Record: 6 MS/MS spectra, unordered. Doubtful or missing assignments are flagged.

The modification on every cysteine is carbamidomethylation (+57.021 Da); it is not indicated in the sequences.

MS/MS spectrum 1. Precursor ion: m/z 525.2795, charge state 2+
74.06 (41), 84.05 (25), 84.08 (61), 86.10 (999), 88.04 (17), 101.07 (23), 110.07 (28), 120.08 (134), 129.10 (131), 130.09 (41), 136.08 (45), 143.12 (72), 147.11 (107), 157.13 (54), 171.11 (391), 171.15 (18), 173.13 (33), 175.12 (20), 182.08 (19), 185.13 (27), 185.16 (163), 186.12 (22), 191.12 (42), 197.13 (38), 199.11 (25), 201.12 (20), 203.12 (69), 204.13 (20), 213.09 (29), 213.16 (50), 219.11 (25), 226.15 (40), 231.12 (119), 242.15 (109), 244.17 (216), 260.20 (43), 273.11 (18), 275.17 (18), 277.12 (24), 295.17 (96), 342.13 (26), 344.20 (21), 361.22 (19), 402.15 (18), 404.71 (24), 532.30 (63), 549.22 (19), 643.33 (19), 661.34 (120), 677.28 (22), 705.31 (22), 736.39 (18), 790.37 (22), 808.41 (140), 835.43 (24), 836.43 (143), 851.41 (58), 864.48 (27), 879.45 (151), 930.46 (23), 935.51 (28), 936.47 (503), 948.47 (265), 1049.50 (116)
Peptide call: IGAFEE[Methyl]ELK
Estimated probability: 0.45
Other possibilities: IGAFEEE[Methyl]LK (confidence 0.45)
The site of the modification is ambiguous.
Annotation for the leading candidate: y1+ = 147.11; y2+ = 260.20; y4+ = 532.30; y5+ = 661.34; y6+ = 808.41; y6++ = 404.71; y7+ = 879.45; y8+ = 936.47; b2+ = 171.11; b3+ = 242.15; b7+ = 790.37; y1-H2O+ = 129.10; y1-NH3+ = 130.09; y5-H2O+ = 643.33; a2+ = 143.12; internal-AF-CO = 191.12; internal-AF = 219.11; internal-EE[Methyl] = 273.11; internal-FE = 277.12; internal-EE[Methyl]E = 402.15; internal-FEE[Methyl]E = 549.22; imm(E-H2O) = 84.05; imm(K-NH3) = 84.08; imm(L/I) = 86.10; imm(F) = 120.08

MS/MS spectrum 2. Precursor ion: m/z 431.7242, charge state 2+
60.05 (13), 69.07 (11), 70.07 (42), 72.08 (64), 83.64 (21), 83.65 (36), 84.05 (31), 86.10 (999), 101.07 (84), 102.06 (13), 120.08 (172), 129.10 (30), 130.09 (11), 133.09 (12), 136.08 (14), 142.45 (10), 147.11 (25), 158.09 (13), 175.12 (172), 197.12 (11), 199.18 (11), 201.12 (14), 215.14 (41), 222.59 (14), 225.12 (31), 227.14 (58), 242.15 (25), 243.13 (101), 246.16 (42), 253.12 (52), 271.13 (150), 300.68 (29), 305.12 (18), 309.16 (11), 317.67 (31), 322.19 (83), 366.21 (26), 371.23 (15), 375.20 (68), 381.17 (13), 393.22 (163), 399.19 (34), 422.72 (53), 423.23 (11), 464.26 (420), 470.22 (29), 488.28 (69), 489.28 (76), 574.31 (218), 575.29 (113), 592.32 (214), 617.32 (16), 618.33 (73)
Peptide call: [Formyl]-EIQAAFR
Estimated probability: 0.80
Other possibilities: none of these (confidence 0.20)
Annotation: y1+ = 175.12; y2+ = 322.19; y3+ = 393.22; y4+ = 464.26; y5+ = 592.32; b2+ = 271.13; b3+ = 399.19; b4+ = 470.22; y1-NH3+ = 158.09; y5-NH3+ = 575.29; b2-H2O+ = 253.12; b3-H2O+ = 381.17; a2+ = 243.13; prec-H2O++ = 422.72; internal-IQ = 242.15; imm(E-H2O) = 84.05; imm(L/I) = 86.10; imm(Q) = 101.07; imm(E) = 102.06; imm(F) = 120.08

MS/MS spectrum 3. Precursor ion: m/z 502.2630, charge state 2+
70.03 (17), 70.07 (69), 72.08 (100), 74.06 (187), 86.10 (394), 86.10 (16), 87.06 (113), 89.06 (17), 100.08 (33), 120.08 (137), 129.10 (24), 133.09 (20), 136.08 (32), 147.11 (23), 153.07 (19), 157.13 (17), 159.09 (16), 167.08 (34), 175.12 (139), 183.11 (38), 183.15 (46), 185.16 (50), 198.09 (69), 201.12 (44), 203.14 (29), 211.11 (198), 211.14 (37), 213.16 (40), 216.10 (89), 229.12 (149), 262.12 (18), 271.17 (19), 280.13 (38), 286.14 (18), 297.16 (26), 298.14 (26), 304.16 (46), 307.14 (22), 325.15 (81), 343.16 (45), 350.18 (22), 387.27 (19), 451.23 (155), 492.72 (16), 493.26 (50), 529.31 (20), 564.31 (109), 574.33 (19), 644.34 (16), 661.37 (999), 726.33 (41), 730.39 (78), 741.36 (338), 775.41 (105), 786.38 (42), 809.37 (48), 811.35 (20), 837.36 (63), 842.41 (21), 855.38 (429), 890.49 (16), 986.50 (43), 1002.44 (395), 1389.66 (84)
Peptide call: [Formyl]-VTNPLFER
Estimated probability: 0.80
Other possibilities: VT[Formyl]NPLFER (confidence 0.05)
The site of the modification is ambiguous.
Annotation for the leading candidate: y1+ = 175.12; y2+ = 304.16; y3+ = 451.23; y4+ = 564.31; y5+ = 661.37; y6+ = 775.41; b2+ = 229.12; b3+ = 343.16; y5-NH3+ = 644.34; b2-H2O+ = 211.11; b3-H2O+ = 325.15; a1+ = 100.08; a2+ = 201.12; prec-H2O++ = 493.26; internal-PL-CO = 183.15; internal-TN-H2O = 198.09; internal-PL = 211.14; internal-TN = 216.10; imm(P) = 70.07; imm(V) = 72.08; imm(T) = 74.06; imm(L/I) = 86.10; imm(N) = 87.06; imm(F) = 120.08

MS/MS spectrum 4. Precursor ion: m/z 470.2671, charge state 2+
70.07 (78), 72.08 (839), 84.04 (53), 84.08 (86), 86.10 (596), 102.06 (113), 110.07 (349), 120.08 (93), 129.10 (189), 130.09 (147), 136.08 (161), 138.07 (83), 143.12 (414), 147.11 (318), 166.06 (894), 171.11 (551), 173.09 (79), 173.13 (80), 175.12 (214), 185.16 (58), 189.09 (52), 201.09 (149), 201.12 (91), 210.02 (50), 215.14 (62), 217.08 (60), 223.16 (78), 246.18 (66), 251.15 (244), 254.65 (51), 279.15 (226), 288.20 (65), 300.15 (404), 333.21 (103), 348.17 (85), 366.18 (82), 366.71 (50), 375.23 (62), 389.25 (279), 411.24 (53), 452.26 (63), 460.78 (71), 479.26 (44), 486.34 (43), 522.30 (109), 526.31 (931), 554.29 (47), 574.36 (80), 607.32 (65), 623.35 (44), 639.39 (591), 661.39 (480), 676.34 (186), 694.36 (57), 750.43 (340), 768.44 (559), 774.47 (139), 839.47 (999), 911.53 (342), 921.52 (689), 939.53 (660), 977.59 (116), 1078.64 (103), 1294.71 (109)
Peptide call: [Formyl]-HLSLQSVK
Estimated probability: 0.85
Other possibilities: none of these (confidence 0.15)
PTMs: formylation on the N-terminus | Error: +1.2 ppm | Matched intensity: 41% | Backbone bonds with an ion: 7 of 7
Annotation: y1+ = 147.11; y2+ = 246.18; y3+ = 333.21; y5+ = 574.36; y6+ = 661.39; y7+ = 774.47; b1+ = 166.06; b2+ = 279.15; b3+ = 366.18; b4+ = 479.26; b5+ = 607.32; y1-H2O+ = 129.10; y1-NH3+ = 130.09; b3-H2O+ = 348.17; b6-H2O+ = 676.34; a1+ = 138.07; a2+ = 251.15; prec+ = 939.53; imm(V) = 72.08; imm(Q-NH3) = 84.04; imm(K-NH3) = 84.08; imm(L/I) = 86.10; imm(H) = 110.07

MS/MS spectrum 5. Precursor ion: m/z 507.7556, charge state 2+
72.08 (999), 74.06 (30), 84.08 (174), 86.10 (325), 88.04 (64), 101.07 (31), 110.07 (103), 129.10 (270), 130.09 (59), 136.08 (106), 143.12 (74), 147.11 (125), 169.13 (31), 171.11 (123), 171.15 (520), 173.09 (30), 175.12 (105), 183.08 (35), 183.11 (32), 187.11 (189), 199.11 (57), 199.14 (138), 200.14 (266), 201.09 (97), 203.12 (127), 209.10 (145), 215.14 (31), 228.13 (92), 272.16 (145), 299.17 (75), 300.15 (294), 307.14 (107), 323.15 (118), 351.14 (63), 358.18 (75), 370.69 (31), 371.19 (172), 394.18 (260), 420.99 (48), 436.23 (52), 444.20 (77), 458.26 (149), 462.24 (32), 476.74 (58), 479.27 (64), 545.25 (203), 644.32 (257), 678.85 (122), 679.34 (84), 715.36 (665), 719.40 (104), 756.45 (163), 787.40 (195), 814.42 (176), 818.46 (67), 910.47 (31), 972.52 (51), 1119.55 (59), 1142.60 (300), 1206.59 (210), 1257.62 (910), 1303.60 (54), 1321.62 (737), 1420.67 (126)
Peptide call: [Formyl]-TAVAVTHCK
Estimated probability: 0.80
Other possibilities: T[Formyl]AVAVTHCK (confidence 0.05)
The site of the modification is ambiguous.
Annotation for the leading candidate: y1+ = 147.11; y2+ = 307.14; y3+ = 444.20; y4+ = 545.25; y5+ = 644.32; y6+ = 715.36; y6++ = 358.18; y7+ = 814.42; b2+ = 201.09; b3+ = 300.15; b4+ = 371.19; y1-H2O+ = 129.10; y1-NH3+ = 130.09; b2-H2O+ = 183.08; a2+ = 173.09; a3+ = 272.16; imm(V) = 72.08; imm(T) = 74.06; imm(K-NH3) = 84.08; imm(H) = 110.07

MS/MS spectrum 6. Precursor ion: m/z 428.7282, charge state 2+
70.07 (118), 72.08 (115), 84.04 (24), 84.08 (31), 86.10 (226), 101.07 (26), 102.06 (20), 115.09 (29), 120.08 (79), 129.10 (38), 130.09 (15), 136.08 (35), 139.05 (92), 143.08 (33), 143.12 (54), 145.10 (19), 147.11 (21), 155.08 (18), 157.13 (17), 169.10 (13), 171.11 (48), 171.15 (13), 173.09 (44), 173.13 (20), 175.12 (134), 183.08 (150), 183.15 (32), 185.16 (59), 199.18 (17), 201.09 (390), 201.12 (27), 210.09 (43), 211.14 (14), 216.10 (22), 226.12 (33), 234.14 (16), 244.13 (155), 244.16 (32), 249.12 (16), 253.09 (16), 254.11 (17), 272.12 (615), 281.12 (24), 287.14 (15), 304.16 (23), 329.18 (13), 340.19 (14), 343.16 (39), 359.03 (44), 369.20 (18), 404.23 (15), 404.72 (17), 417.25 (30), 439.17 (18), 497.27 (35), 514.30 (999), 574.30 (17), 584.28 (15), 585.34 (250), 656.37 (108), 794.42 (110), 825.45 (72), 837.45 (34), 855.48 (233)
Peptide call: [Formyl]-TAAAPIER
Estimated probability: 0.85
Other possibilities: none of these (confidence 0.15)
PTMs: formylation on the N-terminus | Error: -3.7 ppm | Matched intensity: 69% | Backbone bonds with an ion: 6 of 7
Annotation: y1+ = 175.12; y2+ = 304.16; y3+ = 417.25; y4+ = 514.30; y5+ = 585.34; y6+ = 656.37; b2+ = 201.09; b3+ = 272.12; b4+ = 343.16; y2-NH3+ = 287.14; y4-NH3+ = 497.27; b2-H2O+ = 183.08; b3-H2O+ = 254.11; a1+ = 102.06; a2+ = 173.09; a3+ = 244.13; internal-AA-CO = 115.09; internal-AA = 143.08; internal-AP = 169.10; internal-PI-CO = 183.15; internal-PI = 211.14; internal-PIE = 340.19; imm(P) = 70.07; imm(E-H2O) = 84.04; imm(L/I) = 86.10

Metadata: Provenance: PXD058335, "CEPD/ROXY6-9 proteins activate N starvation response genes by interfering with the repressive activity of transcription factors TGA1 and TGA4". The sample is from Arabidopsis thaliana. enzyme=trypsin. Spectrometer: Q Exactive HF. Processing: isotope clusters collapsed and converted to charge 1; other peaks left as measured.